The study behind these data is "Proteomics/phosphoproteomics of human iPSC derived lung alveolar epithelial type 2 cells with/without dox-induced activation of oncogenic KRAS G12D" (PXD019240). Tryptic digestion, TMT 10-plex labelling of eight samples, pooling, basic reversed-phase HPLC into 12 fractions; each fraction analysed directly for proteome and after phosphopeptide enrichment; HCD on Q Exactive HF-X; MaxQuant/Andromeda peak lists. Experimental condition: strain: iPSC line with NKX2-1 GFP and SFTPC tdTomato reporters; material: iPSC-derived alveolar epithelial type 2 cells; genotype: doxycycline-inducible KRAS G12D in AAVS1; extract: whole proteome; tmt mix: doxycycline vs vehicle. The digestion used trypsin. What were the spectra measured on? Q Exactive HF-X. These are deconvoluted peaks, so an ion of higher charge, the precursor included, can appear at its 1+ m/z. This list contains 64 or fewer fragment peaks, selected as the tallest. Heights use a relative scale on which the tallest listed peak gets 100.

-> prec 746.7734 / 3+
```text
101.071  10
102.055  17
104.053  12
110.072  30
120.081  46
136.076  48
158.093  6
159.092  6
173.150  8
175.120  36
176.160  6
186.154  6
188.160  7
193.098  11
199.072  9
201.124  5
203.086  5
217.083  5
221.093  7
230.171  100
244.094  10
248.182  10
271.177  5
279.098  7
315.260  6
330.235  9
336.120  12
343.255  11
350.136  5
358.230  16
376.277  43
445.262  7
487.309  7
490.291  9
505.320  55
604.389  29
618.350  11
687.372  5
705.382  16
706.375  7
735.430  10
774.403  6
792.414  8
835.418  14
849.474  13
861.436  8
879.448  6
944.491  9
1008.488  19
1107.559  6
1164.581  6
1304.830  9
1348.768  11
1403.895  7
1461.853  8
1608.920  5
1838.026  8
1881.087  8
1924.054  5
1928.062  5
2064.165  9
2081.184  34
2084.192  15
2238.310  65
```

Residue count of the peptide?
Length: 15 residues.

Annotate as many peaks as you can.
230.171 intact tag, 2238.310 precursor, 120.081 immonium F, 175.120 y1, 102.055 immonium E, 358.230 b1, 835.418 b5, 1348.768 b8, 101.071 immonium Q, 330.235 a1, 1304.830 y9, 1461.853 b9, 1838.026 b12, 1881.087 y14, 706.375 b4, 445.262 b2, 1403.895 y10, 158.093 y1-NH3, 271.177 y2-NH3, 1608.920 b10

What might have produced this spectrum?
1. (+229.16)-QSFNEVGK(+229.16)LFTQILR: confident, 99%

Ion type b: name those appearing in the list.
b1, b2, b4, b5, b8, b9, b10 and b12.

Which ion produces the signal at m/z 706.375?
Ion: b4. m/z: 706.375. Corresponds to the first 4 residues (QSFN), charge 1+.

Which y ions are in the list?
y1, y9, y10 and y14.